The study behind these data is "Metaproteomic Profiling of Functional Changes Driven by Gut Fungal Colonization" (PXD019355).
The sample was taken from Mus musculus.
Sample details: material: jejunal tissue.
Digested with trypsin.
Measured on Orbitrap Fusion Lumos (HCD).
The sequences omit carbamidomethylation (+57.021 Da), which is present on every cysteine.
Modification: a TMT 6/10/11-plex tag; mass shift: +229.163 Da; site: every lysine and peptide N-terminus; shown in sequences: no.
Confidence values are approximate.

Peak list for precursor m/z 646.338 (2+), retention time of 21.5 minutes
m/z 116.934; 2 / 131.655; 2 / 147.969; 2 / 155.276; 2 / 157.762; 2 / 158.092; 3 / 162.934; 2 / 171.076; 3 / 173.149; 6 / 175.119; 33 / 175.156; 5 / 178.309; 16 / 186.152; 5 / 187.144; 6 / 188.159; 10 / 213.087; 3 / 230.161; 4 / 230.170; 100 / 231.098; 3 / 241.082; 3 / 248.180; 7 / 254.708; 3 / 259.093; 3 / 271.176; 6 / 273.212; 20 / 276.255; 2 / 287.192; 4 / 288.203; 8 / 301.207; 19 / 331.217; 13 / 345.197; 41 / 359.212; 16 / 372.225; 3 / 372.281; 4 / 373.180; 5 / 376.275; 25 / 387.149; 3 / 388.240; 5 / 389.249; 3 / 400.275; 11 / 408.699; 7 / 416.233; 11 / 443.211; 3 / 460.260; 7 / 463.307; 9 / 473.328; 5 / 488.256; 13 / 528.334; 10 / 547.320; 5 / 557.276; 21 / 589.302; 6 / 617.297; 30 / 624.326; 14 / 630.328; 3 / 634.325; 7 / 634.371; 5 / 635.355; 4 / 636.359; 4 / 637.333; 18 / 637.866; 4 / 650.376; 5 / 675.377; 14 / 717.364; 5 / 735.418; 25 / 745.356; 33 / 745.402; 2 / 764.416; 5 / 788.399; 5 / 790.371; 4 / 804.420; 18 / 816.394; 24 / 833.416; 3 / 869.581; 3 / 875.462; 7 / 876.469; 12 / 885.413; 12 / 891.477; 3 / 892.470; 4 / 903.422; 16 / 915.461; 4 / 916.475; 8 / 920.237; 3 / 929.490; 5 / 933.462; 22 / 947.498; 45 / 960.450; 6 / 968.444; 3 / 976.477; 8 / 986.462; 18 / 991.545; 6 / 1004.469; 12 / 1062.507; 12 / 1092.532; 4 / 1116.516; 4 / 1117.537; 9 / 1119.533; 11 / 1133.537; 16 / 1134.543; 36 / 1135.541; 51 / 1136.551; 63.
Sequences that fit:
1. EEEQASTIR (99%)
PTMs: only the fixed ones | Elemental formula: C50[13C]4H91N14[15N]O21 | Calculated mass: 1290.6618 Da | Matched intensity: 39% | Bond coverage: 8 of 8 | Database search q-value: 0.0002 | From protein: Band 4.1-like protein 3 (Epb41l3, Q9WV92) | Location: 769-777 | Specificity: one end was not made by the enzyme | Order not fixed by the main ion series: none
Labelled peaks:
m/z 158.092: y1-NH3
m/z 175.119: y1
m/z 230.170: intact tag
m/z 271.176: y2-NH3
m/z 288.203: y2
m/z 331.217: a1
m/z 359.212: b1
m/z 372.225: y3-NH3
m/z 387.149: int. EEQ
m/z 389.249: y3
m/z 460.260: a2
m/z 488.256: b2
m/z 547.320: y5
m/z 589.302: a3
m/z 617.297: b3
m/z 637.333: p-H2O++
m/z 675.377: y6
m/z 717.364: a4
m/z 745.356: b4
m/z 788.399: a5
m/z 804.420: y7
m/z 816.394: b5
m/z 885.413: b6-H2O
m/z 903.422: b6
m/z 933.462: y8
m/z 976.477: a7
m/z 986.462: b7-H2O
m/z 1004.469: b7